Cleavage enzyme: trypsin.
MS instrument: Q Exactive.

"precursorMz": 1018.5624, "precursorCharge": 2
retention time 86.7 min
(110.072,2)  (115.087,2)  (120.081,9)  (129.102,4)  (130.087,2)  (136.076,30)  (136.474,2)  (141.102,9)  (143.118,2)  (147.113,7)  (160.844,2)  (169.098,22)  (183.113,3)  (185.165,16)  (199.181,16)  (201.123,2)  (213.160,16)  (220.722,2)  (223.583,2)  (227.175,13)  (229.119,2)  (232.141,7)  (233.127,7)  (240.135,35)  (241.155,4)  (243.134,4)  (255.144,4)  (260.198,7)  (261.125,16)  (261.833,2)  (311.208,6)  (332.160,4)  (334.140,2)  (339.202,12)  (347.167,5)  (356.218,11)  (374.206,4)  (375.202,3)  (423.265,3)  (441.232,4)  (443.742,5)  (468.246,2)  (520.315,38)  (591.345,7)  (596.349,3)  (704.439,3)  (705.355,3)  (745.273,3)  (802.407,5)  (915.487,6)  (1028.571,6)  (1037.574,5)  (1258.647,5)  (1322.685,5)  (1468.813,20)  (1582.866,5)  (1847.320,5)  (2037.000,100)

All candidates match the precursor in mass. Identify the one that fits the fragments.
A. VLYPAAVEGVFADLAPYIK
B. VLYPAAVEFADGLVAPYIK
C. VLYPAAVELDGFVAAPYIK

The peptide is VLYPAAVEGVFADLAPYIK (A).

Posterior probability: 99%
Fragment annotation: imm(F) at 120.08, y1-H2O at 129.10, y1-NH3 at 130.09, imm(Y) at 136.08, y1 at 147.11, a2 at 185.17, b2 at 213.16, int. PAA at 240.14, y2 at 260.20, int. YPA at 332.16, int. FAD at 334.14, int. PAAV at 339.20, int. LYP at 374.21, int. GVFA at 375.20, y3 at 423.27, int. PAAVE at 468.25, y4 at 520.32, y5 at 591.35, y6 at 704.44, y9 at 1037.57, y12 at 1322.69